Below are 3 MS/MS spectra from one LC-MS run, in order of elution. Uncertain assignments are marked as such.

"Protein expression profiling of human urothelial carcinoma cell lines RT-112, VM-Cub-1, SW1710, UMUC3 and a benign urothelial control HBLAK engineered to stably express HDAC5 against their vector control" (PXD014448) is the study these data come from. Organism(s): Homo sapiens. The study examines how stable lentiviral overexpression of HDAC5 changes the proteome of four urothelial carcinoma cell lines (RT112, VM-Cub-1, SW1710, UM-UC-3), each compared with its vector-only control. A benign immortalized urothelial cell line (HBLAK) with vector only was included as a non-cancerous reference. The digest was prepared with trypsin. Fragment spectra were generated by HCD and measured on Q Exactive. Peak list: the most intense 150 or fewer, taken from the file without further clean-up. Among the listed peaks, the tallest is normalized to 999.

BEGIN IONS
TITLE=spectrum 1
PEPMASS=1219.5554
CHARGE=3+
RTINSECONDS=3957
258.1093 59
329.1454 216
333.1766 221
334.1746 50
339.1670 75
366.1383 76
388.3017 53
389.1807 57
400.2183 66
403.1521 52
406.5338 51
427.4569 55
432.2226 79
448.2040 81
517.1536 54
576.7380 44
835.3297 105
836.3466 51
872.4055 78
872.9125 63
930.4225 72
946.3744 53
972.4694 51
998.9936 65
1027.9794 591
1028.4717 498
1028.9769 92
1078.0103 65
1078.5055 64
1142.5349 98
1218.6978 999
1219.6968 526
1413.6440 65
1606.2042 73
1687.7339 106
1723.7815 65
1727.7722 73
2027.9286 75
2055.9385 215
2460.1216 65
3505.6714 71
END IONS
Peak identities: y18++ 1027.9794; y3 333.1766; b4 329.1454; y7 835.3297; y4 448.2040; y15++ 872.4055; y15++ isotope 872.9125
Peptide call: GAAEVQEDEDTQVEVPVDQRPAEIVDEEEDGEK with an M+2 precursor
Certainty: tentative, 55%

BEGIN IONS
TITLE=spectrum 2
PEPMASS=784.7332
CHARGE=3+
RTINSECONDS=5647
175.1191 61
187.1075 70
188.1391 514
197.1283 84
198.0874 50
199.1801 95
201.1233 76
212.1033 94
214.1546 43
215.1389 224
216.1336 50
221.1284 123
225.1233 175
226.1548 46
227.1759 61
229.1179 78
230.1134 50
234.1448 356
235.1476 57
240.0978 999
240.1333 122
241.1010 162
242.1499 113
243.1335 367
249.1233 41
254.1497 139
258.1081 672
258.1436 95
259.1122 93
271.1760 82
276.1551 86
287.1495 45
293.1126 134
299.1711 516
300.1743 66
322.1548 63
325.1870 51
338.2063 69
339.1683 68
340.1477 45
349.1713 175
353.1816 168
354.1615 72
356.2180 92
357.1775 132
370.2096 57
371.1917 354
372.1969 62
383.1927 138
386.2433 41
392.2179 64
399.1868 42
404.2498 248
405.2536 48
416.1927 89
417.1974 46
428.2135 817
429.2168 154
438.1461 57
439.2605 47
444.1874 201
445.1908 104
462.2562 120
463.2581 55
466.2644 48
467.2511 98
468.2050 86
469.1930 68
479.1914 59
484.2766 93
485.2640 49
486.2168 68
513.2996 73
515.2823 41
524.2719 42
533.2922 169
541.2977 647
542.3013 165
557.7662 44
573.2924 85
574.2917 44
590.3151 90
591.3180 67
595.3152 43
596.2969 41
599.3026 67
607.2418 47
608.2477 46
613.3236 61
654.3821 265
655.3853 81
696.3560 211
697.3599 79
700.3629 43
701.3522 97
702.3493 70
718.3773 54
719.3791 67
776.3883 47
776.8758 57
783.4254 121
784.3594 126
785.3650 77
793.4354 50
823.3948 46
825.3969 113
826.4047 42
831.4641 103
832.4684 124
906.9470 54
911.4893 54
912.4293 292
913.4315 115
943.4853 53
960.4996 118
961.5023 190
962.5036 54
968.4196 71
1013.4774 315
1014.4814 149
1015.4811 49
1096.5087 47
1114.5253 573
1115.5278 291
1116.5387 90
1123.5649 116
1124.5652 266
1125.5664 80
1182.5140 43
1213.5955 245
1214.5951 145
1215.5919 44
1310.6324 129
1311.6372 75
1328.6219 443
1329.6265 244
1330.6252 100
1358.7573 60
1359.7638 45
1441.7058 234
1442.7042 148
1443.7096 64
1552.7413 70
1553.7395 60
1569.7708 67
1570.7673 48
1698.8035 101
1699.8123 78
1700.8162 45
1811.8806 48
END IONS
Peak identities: b3 428.2135; b4 541.2977; y9 1114.5253; b2 299.1711; y11 1328.6219; internal QEI 371.1917; y8 1013.4774; y7 912.4293; y9 isotope 1115.5278; b5 654.3821; y3 404.2498; y10 1213.5955; y11 isotope 1329.6265; y12 1441.7058; y5 696.3560; y4 533.2922; internal QEI-H2O 353.1816; b4 isotope 542.3013; b3 isotope 429.2168; y8 isotope 1014.4814; y12 isotope 1442.7042; y10 isotope 1214.5951; internal QLD 357.1775; y7 isotope 913.4315; y6 825.3969; y14 1698.8035; y11 2nd isotope 1330.6252; y2-H2O 258.1436; internal QEII 484.2766; internal EII 356.2180; y9 2nd isotope 1116.5387; y2 276.1551; a2 271.1760; b5 isotope 655.3853; y5 isotope 697.3599; y14 isotope 1699.8123; a4 513.2996; y13-NH3 1552.7413; internal EII-H2O 338.2063; internal EQLD 486.2168; y13 1569.7708; b2 isotope 300.1743; y12 2nd isotope 1443.7096; internal QEI isotope 372.1969; y13-NH3 isotope 1553.7395; y13-NH3++ 776.8758; b7 911.4893; internal EIIE 485.2640; y8 2nd isotope 1015.4811; y13 isotope 1570.7673; y3 isotope 405.2536; y15 1811.8806; y9-H2O 1096.5087; internal DVTT 417.1974; y14 2nd isotope 1700.8162; y9++ 557.7662; y10 2nd isotope 1215.5919; y6 isotope 826.4047; b4-NH3 524.2719; y3-H2O 386.2433; y4-H2O 515.2823
Peptide call: [+57.0215]-IQEIIEQLDVTTSEYEKEK
Certainty: tentative, 50%

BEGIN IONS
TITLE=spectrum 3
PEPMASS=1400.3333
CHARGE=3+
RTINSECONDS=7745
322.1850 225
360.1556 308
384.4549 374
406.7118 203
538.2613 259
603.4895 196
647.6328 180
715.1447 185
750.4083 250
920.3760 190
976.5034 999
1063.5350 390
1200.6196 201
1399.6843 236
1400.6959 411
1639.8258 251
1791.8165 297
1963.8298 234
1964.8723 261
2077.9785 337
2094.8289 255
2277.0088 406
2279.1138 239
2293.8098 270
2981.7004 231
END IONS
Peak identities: y8 976.5034; y9 1063.5350; internal PFD 360.1556; y4 538.2613; y6 750.4083; y2 322.1850; b8 920.3760
Peptide call: LDC[+57.0215]PFDTAVQLAAYNLQAELGDYDLAEHSPELVSEFR with an M+2 precursor
Certainty: tentative, 55%